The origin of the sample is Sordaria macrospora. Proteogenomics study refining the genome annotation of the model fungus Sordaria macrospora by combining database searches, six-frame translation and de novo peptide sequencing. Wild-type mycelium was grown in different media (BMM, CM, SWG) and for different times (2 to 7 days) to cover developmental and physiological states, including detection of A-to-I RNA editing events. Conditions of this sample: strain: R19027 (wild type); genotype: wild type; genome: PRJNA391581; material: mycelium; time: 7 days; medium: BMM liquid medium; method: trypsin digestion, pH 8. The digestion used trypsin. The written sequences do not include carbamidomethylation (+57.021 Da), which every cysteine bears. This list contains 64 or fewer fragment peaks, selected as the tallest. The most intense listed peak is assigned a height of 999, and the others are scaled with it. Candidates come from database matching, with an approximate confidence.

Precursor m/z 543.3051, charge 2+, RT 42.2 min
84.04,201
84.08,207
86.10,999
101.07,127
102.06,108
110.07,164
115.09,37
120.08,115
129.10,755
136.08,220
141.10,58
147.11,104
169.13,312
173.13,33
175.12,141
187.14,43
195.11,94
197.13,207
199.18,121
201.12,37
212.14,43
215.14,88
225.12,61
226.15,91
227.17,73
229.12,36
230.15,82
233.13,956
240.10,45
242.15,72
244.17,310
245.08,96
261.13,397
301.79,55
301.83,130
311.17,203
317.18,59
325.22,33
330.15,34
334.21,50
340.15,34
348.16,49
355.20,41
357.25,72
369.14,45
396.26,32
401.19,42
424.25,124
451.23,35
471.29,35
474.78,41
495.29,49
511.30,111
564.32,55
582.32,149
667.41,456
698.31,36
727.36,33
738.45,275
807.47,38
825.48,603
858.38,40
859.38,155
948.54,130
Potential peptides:
1) M(ox)LSAPVNLPK - 0.99
Formula: C48H84N12O14S
Error: +0.5 ppm
Backbone bonds with an ion: 7 of 9
From protein: 3-hydroxyanthranilate 3,4-dioxygenase (BNA1, A0A8S8ZUR1)
Residues: 1-10
Species: Sordaria macrospora
Neutral mass: 1084.596 Da
Labelled peaks: 84.08 K-NH3 immonium; 86.10 L/I immonium; 129.10 y1-H2O; 147.11 y1; 173.13 internal LS-CO; 197.13 b2-CH4SO; 201.12 internal LS; 226.15 y2-H2O; 233.13 a2; 244.17 y2; 261.13 b2; 311.17 internal PVN; 330.15 b3-H2O; 334.21 y6 2+; 348.16 b3; 355.20 b4-CH4SO; 357.25 y3; 401.19 b4-H2O; 424.25 internal PVNL; 471.29 y4; 511.30 p-CH4SO 2+; 667.41 y6; 738.45 y7; 807.47 y8-H2O; 825.48 y8